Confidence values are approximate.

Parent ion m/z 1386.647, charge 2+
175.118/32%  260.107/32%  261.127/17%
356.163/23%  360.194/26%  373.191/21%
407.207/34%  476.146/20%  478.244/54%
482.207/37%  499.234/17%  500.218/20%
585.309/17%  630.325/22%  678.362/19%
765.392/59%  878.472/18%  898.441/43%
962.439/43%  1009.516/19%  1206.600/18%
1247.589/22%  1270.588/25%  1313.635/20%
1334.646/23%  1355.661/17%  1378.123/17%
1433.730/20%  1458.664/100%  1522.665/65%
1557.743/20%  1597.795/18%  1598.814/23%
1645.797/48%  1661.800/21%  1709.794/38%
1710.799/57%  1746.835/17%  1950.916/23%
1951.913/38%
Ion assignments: y1 +R (175.12), y3 +TM (407.21), y4 +A (478.24), y6 +SI (678.36), y7 +S (765.39), y8 +L (878.47), y9 +M (1009.52), y11 +NM(ox) (1270.59), y15 (1709.79), b2 +QM (260.11), b3 +L (373.19), b6 +SGI (630.33), b9 +QGM(ox) (962.44), y11-CH4SO (1206.60), y12-CH4SO (1334.65), y13-CH4SO (1433.73), y15-CH4SO (1645.80), y18-CH4SO (1950.92), b3-NH3 (356.16), b5-H2O (499.23), b5-NH3 (500.22), b9-CH4SO (898.44), prec-NH3(2+) (1378.12), y15+i (1710.80), y18-CH4SO+i (1951.91)
Best candidate: QMLSGIQGM(ox)TPDVQNM(ox)MLSSIATMR - 50%; else QMLSGIQGM(ox)TPDVQNM(ox)MLSSLATMR - 50%

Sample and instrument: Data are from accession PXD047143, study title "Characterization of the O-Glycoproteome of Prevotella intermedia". Material from Prevotella intermedia ATCC 25611 = DSM 20706 was analysed. Experimental condition: strain: ATCC 25611. The protease used was trypsin. Recorded on Orbitrap Fusion Lumos.